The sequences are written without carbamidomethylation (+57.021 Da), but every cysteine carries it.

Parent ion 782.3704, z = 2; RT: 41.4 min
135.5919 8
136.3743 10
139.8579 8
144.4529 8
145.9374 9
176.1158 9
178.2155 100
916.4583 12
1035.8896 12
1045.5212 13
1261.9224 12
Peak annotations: [(916.4583, "y6"), (1045.5212, "y7")]
Best hit: ACSTVEGK[GG]WQQR
Reliability: 60%
Alternatives: n/a
Neutral mass: 1562.726 Da

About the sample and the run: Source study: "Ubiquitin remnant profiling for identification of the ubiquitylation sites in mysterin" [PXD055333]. The sample comes from Homo sapiens. HEK293T lysates trypsin-digested; K-ε-GG ubiquitin remnant peptides enriched (PTMScan kit); EASY-nLC 1200 C18 120-min gradient; Orbitrap Fusion Lumos DDA, HCD 30%. The sample: strain: HEK293T; material: cells; genotype: mysterin RING finger mutant (H4014N) overexpression; extract: K-ε-GG ubiquitin remnant peptide enrichment. Digestion of the proteins employed trypsin. MS/MS on Orbitrap Fusion Lumos, fragmentation by HCD.